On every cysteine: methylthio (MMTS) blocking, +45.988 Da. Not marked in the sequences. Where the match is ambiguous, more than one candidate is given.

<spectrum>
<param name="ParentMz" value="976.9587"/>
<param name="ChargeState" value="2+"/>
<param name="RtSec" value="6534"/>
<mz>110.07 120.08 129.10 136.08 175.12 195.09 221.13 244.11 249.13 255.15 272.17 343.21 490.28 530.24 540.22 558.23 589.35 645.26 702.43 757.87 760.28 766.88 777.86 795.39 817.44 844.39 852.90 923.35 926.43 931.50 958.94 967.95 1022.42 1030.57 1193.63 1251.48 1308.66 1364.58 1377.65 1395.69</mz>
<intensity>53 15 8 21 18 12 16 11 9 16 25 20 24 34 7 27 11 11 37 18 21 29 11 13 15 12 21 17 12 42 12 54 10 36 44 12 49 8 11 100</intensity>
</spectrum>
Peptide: TFDGHSDYVNDLVFAPR
Posterior probability: 0.99
Chemical formula: C88H125N23O28; Calculated mass: 1951.9064 Da; Mass error: -1.8 ppm; Backbone bonds with an ion: 16 of 16; Taxon: Gallus gallus; Precursor neutral mass: 1951.903 Da
Annotated peaks: y12 = 1395.69, precursor-H2O++ = 967.95, imm H = 110.07, y11 = 1308.66, y10 = 1193.63, y8 = 931.50, y6 = 702.43, y9 = 1030.57, a5 = 530.24, y13++ = 766.88, b5 = 558.23, y2 = 272.17, y4 = 490.28, imm Y = 136.08, y15++ = 852.90, b7 = 760.28, y3 = 343.21, y13-H2O++ = 757.87, y1 = 175.12, b8 = 923.35, a2 = 221.13, y2-NH3 = 255.15, imm F = 120.08, y7 = 817.44, y14++ = 795.39, int. GH = 195.09, y15-NH3++ = 844.39, y16++ = 926.43, b11 = 1251.48, b6 = 645.26, y5 = 589.35, b9 = 1022.42, b12 = 1364.58, b5-H2O = 540.22

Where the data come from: Sample species: Gallus gallus. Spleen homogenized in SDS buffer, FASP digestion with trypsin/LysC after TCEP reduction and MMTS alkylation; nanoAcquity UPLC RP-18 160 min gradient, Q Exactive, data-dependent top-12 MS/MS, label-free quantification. The sample: strain: specific-pathogen-free White Leghorn; material: spleen; time: 4 days post-infection. The digesting enzyme was trypsin. Tandem mass spectra were obtained on Q Exactive.